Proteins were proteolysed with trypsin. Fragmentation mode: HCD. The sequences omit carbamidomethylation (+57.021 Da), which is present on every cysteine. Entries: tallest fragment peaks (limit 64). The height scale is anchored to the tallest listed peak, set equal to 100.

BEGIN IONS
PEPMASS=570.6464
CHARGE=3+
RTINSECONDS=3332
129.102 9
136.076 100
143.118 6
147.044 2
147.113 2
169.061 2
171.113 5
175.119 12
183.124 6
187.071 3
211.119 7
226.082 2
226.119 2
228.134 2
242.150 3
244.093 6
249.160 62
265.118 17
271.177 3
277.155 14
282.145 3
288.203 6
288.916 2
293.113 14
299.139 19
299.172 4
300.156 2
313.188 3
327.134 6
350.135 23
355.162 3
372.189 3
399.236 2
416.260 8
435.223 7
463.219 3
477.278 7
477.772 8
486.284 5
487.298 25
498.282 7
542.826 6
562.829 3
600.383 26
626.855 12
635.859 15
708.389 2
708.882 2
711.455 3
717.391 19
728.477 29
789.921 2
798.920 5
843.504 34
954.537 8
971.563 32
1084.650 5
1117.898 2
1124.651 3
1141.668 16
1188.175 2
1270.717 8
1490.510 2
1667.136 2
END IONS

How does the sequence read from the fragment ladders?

Taking the precursor at m/z 570.6464 with its charge of 3+, we get a neutral mass of 1708.917 Da.

Start at 19.018 (water plus a proton) and follow the y series from the C-terminus:
y1 175.119: +156.101 = R
y2 288.203: +113.084 = L/I
y3 416.260: +128.057 = Q
y4 487.298: +71.038 = A
y5 600.383: +113.085 = L/I
y6 728.477: +128.094 = K
y7 843.504: +115.027 = D
y8 971.563: +128.059 = Q
y9 1084.650: +113.087 = L/I
y10 1141.668: +57.018 = G
y11 1270.717: +129.049 = E
Last y ion to MH+: 439.21 = residues left unassigned

These singly charged ions give only part of the sequence: [439.21]EGLQDKLAQLR. Read L as L or I.

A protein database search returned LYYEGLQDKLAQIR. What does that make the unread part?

The gap of 439.21 is LYY, calculated 439.211.
Whole peptide: calculated 1708.915 Da, measured 1708.917.

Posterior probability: 99%
Explained peaks: 136.076 -> Imm-Y | 249.160 -> a2 | 843.504 -> y7 | 971.563 -> y8 | 728.477 -> y6 | 600.383 -> y5 | 487.298 -> y4 | 350.135 -> int(YEG) | 717.391 -> y12^2 | 299.139 -> int(YY-28) | 265.118 -> int(YE-28) | 1141.668 -> y10 | 635.859 -> y11^2 | 293.113 -> int(YE) | 277.155 -> b2 | 626.855 -> y11-18^2 | 175.119 -> y1 | 477.772 -> y8-17^2 | 416.260 -> y3 | 954.537 -> y8-17 | 1270.717 -> y11 | 477.278 -> y8-18^2 | 327.134 -> int(YY) | 542.826 -> y9^2 | 244.093 -> int(QD) | 143.118 -> int(GL-28) | 288.203 -> y2 | 486.284 -> y8^2 | 1084.650 -> y9 | 798.920 -> y13^2 | 171.113 -> int(GL) | 299.172 -> int(GLQ) | 711.455 -> y6-17 | 271.177 -> y2-17 | 463.219 -> int(YEGL) | 187.071 -> int(EG) | 1124.651 -> y10-17 | 242.150 -> int(LQ) | 372.189 -> int(QDK) | 282.145 -> int(EGL-18) | 562.829 -> y10-17^2 | 313.188 -> int(LAQ) | 708.882 -> y12-17^2 | 789.921 -> y13-18^2 | 169.061 -> int(EG-18) | 399.236 -> y3-17 | 300.156 -> int(EGL) | 708.389 -> y12-18^2